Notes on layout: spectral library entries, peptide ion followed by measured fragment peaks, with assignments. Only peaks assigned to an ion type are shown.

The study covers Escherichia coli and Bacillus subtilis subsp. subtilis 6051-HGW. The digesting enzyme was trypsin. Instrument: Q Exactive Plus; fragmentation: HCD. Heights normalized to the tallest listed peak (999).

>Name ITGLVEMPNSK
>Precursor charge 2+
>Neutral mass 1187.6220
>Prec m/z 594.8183
1075.546 ... 125 <y10>, 974.497 ... 492 <y9>
917.469 ... 57 <y8>, 804.392 ... 530 <y7>
786.377 ... 13 <y7-H2O>, 705.323 ... 466 <y6>
688.297 ... 15 <y6-NH3>, 687.309 ... 78 <y6-H2O>
576.281 ... 343 <y5>, 558.264 ... 43 <y5-H2O>
529.268 ... 16 <y10-H2O++>, 484.315 ... 18 <b5>
456.317 ... 19 <a5>, 445.240 ... 759 <y4>
430.173 ... 15 <internal MPNS>, 428.213 ... 77 <y4-NH3>
427.229 ... 64 <y4-H2O>, 402.700 ... 19 <y7++>
399.222 ... 16 <internal GLVE>, 385.246 ... 85 <b4>
371.229 ... 158 <internal TGLV>, 357.249 ... 235 <a4>
348.188 ... 22 <y3>, 331.162 ... 20 <y3-NH3>
299.135 ... 56 <internal PNS>, 272.160 ... 367 <b3>
270.180 ... 24 <internal GLV>, 254.150 ... 448 <b3-H2O>
244.163 ... 36 <a3>, 234.144 ... 50 <y2>
229.118 ... 49 <internal VE>, 216.137 ... 15 <y2-H2O>
215.139 ... 434 <b2>, 213.159 ... 20 <internal LV>
212.103 ... 58 <internal PN>, 201.123 ... 16 <internal VE-CO>
197.129 ... 86 <b2-H2O>, 187.144 ... 581 <a2>
185.165 ... 47 <internal LV-CO>, 171.113 ... 50 <internal GL>
159.076 ... 20 <internal TG>, 147.113 ... 41 <y1>
143.118 ... 74 <internal GL-CO>, 130.086 ... 12 <y1-NH3>
129.102 ... 61 <y1-H2O>, 87.055 ... 13 <N immonium>
86.097 ... 999 <L/I immonium>, 84.081 ... 39 <K-NH3 immonium>
84.045 ... 20 <E-H2O immonium>
$$$$
Assignment confidence: secure, 99%

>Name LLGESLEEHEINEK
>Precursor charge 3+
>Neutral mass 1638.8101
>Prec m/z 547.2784
1227.586 ... 65 <y10>, 1140.552 ... 34 <y9>
1027.469 ... 245 <y8>, 898.425 ... 192 <y7>
880.422 ... 27 <y7-H2O>, 769.383 ... 184 <y6>
763.871 ... 115 <y13++>, 707.325 ... 547 <y12++>
698.328 ... 72 <y12-H2O++>, 678.815 ... 17 <y11++>
632.324 ... 137 <y5>, 614.297 ... 263 <y10++>
570.781 ... 87 <y9++>, 514.235 ... 20 <y8++>
505.733 ... 20 <y8-H2O++ M+1>, 505.236 ... 20 <y8-H2O++>
503.284 ... 91 <y4>, 396.148 ... 20 <internal EEH>
390.197 ... 180 <y3>, 387.186 ... 36 <internal LGES>
373.172 ... 28 <y3-NH3>, 284.196 ... 25 <b3>
276.155 ... 38 <y2>, 274.103 ... 157 <internal GES>
267.108 ... 20 <internal EH>, 258.144 ... 102 <y2-H2O>
256.093 ... 114 <internal GES-H2O>, 243.133 ... 30 <internal LE>
227.175 ... 205 <b2>, 217.082 ... 125 <internal ES>
201.122 ... 64 <internal SL>, 199.180 ... 999 <a2>
199.070 ... 18 <internal ES-H2O>, 189.087 ... 36 <internal ES-CO>
187.071 ... 168 <internal GE>, 173.129 ... 110 <internal SL-CO>
171.112 ... 23 <internal LG>, 159.076 ... 106 <internal GE-CO>
147.112 ... 172 <y1>, 130.086 ... 132 <y1-NH3>
129.102 ... 173 <y1-H2O>
$$$$
Assignment confidence: secure, 99%

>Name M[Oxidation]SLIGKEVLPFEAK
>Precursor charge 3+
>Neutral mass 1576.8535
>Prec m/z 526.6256
932.510 ... 63 <y8>, 874.468 ... 164 <b8>
803.465 ... 59 <y7>, 775.400 ... 71 <b7>
704.397 ... 224 <y6>, 591.314 ... 999 <y5>
494.261 ... 58 <y4>, 445.211 ... 148 <internal PFEA>
428.251 ... 45 <internal IGKE>, 414.237 ... 54 <internal GKEV>
374.172 ... 238 <internal PFE>, 348.159 ... 211 <b3>
347.193 ... 63 <y3>, 329.180 ... 50 <y3-H2O>
296.160 ... 261 <y5++>, 245.128 ... 156 <internal PF>
235.075 ... 209 <b2>, 218.150 ... 229 <y2>
217.134 ... 68 <internal PF-CO>, 207.079 ... 69 <a2>
201.123 ... 84 <y2-NH3>, 186.123 ... 149 <internal GK>
147.112 ... 81 <y1>, 130.086 ... 39 <y1-NH3>
129.103 ... 395 <y1-H2O>, 120.080 ... 201 <F immonium>
$$$$
Assignment confidence: secure, 99%